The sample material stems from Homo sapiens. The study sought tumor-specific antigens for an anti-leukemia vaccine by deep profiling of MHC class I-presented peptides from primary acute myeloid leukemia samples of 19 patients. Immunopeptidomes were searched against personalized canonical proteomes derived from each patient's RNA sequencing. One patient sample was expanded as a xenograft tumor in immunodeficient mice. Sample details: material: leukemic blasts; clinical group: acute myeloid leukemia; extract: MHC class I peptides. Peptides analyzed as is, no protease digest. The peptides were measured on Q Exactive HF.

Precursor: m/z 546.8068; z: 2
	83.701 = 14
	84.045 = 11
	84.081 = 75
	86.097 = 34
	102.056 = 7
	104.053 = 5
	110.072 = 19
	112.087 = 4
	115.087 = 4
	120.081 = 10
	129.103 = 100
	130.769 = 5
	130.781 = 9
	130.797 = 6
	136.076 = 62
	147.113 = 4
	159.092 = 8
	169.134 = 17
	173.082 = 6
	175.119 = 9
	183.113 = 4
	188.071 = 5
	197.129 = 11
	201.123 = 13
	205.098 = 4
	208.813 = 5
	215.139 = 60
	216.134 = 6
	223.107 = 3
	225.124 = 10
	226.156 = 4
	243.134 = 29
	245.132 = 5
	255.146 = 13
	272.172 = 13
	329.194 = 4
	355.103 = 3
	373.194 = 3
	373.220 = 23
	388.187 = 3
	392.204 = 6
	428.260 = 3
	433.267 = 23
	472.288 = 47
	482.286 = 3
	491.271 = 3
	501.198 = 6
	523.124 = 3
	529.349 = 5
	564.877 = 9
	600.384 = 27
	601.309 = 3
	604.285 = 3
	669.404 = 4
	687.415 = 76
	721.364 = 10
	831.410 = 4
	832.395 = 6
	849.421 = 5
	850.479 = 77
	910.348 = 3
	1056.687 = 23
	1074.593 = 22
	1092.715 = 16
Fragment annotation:
175.119	y1 +R
272.172	y2 +P
373.220	y3 +T
472.288	y4 +V
600.384	y5 +K
687.415	y6 +S
850.479	y7 +Y
482.286	y8++ +L
243.134	b2 +EL
255.146	y2-NH3
669.404	y6-H2O
225.124	b2-H2O
388.187	b3-H2O
102.056	a1
215.139	a2
183.113	internal-VT-H2O
201.123	internal-VT
216.134	internal-SK
84.045	immonium E-H2O
84.081	immonium K-NH3
86.097	immonium L/I
112.087	immonium R-NH3
136.076	immonium Y
Best candidate: ELYSKVTPR
P(correct): 99%
Close rivals: none
Modifications: none
Elemental formula: C49H81N13O15
Mass error: +1.4 ppm
Matched intensity: 60%
Bonds covered: 8 of 8
Taxon: Homo sapiens
Precursor neutral mass: 1091.599 Da
Order taken from the database: none